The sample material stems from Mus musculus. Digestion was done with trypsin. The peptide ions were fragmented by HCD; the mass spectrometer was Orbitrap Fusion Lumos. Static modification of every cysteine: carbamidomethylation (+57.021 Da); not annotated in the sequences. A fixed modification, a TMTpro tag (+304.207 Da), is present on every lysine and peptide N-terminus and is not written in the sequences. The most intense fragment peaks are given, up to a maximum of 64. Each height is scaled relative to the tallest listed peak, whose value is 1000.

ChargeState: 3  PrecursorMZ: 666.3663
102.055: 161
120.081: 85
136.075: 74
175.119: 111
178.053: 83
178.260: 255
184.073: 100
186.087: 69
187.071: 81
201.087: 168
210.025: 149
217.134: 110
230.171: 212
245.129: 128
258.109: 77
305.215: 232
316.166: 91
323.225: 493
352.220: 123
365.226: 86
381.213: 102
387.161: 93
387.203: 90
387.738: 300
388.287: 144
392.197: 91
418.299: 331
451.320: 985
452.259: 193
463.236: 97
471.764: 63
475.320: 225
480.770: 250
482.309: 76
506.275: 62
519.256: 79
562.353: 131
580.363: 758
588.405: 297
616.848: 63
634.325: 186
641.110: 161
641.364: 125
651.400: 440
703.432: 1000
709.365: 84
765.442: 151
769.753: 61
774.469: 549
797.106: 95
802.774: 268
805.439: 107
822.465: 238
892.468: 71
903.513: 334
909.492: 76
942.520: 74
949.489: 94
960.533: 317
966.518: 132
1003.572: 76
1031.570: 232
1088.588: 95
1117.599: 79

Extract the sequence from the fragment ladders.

Neutral mass 1996.077 Da (precursor m/z 666.3663, 3+).

Reading from the C-terminal end, the y series starts at water plus a proton (19.018):
y1 451.320: +432.302 = K(+304.21)
y2 580.363: +129.043 = E
y3 651.400: +71.037 = A
y4 765.442: +114.042 = N
y5 822.465: +57.023 = G
y6 909.492: +87.027 = S
y7 966.518: +57.026 = G
Last y -> MH+ (whole peptide): 1030.57 = a gap (residues unknown)

b ladder, starting at 1.007 for a proton, read from the N-terminus:
b1 418.299: +417.292 = L/I with the terminal +304.21
b2 475.320: +57.021 = G
b3 588.405: +113.085 = L/I
b4 703.432: +115.027 = D
b5 774.469: +71.037 = A
b6 903.513: +129.044 = E
b7 960.533: +57.020 = G
b8 1031.570: +71.037 = A
b9 1088.588: +57.018 = G

Matched peptide: IGLDAEGAGSGNAEK. Calculated mass: 1996.072 Da. These steps cannot tell L from I.

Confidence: near certain, 99%
Ion assignments: 451.320 (y1), 580.363 (y2), 651.400 (y3), 765.442 (y4), 822.465 (y5), 909.492 (y6), 966.518 (y7), 418.299 (b1), 475.320 (b2), 588.405 (b3), 703.432 (b4), 774.469 (b5), 903.513 (b6), 960.533 (b7), 1031.570 (b8), 1088.588 (b9), 562.353 (y2-H2O), 805.439 (y5-NH3), 892.468 (y6-NH3), 949.489 (y7-NH3), 942.520 (b7-H2O), 1003.572 (a8), 186.087 (internal NA), 187.071 (internal DA), 201.087 (internal AE), 258.109 (internal AEG), 102.055 (immonium E), 305.215 (intact tag)